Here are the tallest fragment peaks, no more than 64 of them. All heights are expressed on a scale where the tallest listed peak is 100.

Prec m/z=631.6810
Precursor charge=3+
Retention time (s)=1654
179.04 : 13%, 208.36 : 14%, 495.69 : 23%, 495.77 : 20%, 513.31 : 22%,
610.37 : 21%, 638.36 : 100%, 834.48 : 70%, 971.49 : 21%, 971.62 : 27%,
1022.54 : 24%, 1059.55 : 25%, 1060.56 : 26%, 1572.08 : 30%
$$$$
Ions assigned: 513.31 y5, 610.37 a6, 638.36 b6, 834.48 b8, 1059.55 y10, 1060.56 y10 M+1
Suggested sequence: RGDLPVPVPANYTPIAGR, 0.60

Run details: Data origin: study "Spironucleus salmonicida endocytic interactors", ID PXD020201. Sample from Spironucleus salmonicida. Experimental condition: extract: native anti-HA co-immunoprecipitation eluate. Cleaved with trypsin. The instrument used was Orbitrap Fusion Lumos.